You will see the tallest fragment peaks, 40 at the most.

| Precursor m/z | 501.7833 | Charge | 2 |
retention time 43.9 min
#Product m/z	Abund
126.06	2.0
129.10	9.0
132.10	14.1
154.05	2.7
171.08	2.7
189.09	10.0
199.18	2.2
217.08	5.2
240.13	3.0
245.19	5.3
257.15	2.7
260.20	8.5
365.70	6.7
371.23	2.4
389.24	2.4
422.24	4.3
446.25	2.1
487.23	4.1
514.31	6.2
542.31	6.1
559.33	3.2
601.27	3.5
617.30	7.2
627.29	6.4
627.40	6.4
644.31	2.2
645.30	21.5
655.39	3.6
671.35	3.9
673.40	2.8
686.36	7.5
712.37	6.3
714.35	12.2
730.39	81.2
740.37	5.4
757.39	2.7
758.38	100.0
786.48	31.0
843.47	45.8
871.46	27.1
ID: SEGGRGTLII
Match probability: 99%
Alternative assignments: none
PTMs: none; Formula: C42H75N13O15; Precursor mass error: +1.5 ppm; Matched intensity: 76%; Backbone bonds with an ion: 5 of 9; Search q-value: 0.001; Observed mass: 1001.552 Da
Peak identities: 132.10 (y1); 245.19 (y2); 786.48 (y8); 217.08 (b2); 487.23 (b5); 645.30 (b7); 758.38 (b8); 871.46 (b9); 627.29 (b7-H2O); 740.37 (b8-H2O); 189.09 (a2); 617.30 (a7); 730.39 (a8); 843.47 (a9)

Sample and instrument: The sample was taken from Homo sapiens. Protease treatment was omitted before the peptides were measured. Which instrument? Orbitrap Fusion.